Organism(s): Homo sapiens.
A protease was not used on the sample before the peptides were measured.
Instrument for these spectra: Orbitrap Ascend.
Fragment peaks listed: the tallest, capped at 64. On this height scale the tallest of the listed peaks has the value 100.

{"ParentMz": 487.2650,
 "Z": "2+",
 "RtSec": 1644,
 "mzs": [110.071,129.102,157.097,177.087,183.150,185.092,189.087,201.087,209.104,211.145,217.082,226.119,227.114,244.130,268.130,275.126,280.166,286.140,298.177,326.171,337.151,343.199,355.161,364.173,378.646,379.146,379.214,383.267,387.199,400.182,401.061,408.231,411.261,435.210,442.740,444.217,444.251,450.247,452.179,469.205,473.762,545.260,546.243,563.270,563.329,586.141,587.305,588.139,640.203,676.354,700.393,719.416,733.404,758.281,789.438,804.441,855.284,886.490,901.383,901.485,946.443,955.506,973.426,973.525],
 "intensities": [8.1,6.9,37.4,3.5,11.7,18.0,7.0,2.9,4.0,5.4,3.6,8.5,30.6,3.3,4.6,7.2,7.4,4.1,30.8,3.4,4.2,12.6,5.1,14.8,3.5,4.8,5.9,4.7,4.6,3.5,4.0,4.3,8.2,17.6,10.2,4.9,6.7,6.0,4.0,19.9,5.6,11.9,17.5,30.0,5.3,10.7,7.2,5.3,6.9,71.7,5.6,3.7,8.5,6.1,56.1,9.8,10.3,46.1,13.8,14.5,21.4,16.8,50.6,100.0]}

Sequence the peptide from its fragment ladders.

Given a precursor m/z of 487.2650 and a charge of 2+, the neutral mass equals 972.515 Da.

Take water plus a proton (19.018) as the start and read the y series from the C-terminus:
y2 227.114: +208.096 = a gap consistent with A + H
y3 364.173: +137.059 = H
y4 435.210: +71.037 = A
y5 563.270: +128.060 = Q
y6 676.354: +113.084 = L/I
y7 789.438: +113.084 = L/I
y8 886.490: +97.052 = P
Step from the final y ion to the whole peptide (MH+): 87.03 = S

b ions, from the N-terminus, starting at a proton (1.007):
b2 185.092: +184.085 = a gap consistent with P + S
b3 298.177: +113.085 = L/I
b4 411.261: +113.084 = L/I

The steps fix SPLLQAH<gap 208.096>, where a mass stands for residues that they leave open. Mass does not tell L from I, so L stands for either.

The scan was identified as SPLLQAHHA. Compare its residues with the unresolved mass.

HA accounts for the 208.096 gap (calc. 208.096).
The peptide's calculated mass is 972.514 Da.

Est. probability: 99%
Fragment annotation: {"imm H": 110.071, "a2": 157.097, "internal PL-CO": 183.150, "b2": 185.092, "y2-H2O": 209.104, "internal PL": 211.145, "y2": 227.114, "internal HH": 275.126, "b3-H2O": 280.166, "b3": 298.177, "y3": 364.173, "a4": 383.267, "b4": 411.261, "y4": 435.210, "b8++": 442.740, "internal LQAH": 450.247, "y5-NH3": 546.243, "y5": 563.270, "y6": 676.354, "y7": 789.438, "y8": 886.490, "prec": 973.525}